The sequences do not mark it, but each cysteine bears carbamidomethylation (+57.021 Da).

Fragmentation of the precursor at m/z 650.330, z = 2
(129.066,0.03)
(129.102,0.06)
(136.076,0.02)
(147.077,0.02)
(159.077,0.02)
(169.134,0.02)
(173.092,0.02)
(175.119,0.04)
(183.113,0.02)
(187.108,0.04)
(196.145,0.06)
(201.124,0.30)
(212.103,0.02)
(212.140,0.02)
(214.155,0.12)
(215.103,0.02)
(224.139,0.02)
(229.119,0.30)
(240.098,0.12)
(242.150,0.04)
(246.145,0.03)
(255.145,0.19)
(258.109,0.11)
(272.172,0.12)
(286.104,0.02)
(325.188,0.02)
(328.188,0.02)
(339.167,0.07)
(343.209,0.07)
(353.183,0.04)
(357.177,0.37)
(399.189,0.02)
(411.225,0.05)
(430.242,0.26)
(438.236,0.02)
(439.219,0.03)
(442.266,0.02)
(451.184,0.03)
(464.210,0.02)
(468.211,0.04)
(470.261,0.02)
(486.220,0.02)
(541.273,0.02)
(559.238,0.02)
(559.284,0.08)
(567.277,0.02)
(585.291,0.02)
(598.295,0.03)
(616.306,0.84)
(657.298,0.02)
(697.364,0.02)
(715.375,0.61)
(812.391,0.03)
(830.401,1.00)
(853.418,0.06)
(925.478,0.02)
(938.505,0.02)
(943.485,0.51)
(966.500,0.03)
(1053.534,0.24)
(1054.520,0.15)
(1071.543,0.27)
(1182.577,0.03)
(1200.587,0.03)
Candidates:
#1 VEQIDVGESAPR [very high, 99%]
Mods: none
Molecular formula: C54H90N16O21
Explained intensity: 89%
Bonds covered: 11 of 11
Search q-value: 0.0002
Protein match: Methionine--tRNA ligase, cytoplasmic (mars-1, Q20970)
Position in protein: 781-792
Protein's organism: Caenorhabditis elegans
Order not fixed by the main ion series: none
Peak labels: 159.077 (internal SA) | 175.119 (y1) | 187.108 (internal DV-28) | 201.124 (a2) | 214.155 (internal QI-28) | 215.103 (internal DV) | 229.119 (b2) | 240.098 (internal EQ-18) | 242.150 (internal QI) | 255.145 (y2-17) | 258.109 (internal EQ) | 272.172 (y2) | 328.188 (internal IDV) | 339.167 (b3-18) | 343.209 (y3) | 357.177 (b3) | 430.242 (y4) | 442.266 (a4) | 470.261 (b4) | 486.220 (internal EQID) | 541.273 (y5-18) | 559.284 (y5) | 567.277 (b5-18) | 585.291 (b5) | 598.295 (y6-18) | 616.306 (y6) | 697.364 (y7-18) | 715.375 (y7) | 812.391 (y8-18) | 830.401 (y8) | 925.478 (y9-18) | 943.485 (y9) | 1053.534 (y10-18) | 1054.520 (y10-17) | 1071.543 (y10) | 1182.577 (y11-18) | 1200.587 (y11)

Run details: Taxon: Caenorhabditis elegans. Experimental condition: strain: syp-4::ha(ie29); gfp::cosa-1(meIs8); genotype: HA-tagged SYP-4, GFP-tagged COSA-1; material: meiotic nuclei from germline; time: young adult (48 hours after L1); medium: peptone-enriched nematode growth medium with E. coli OP50; treatment: bait: anti-HA antibody (SYP-4::HA); extract: anti-HA immunoprecipitation, in-gel digestion. Proteins were subjected to digestion with chymotrypsin.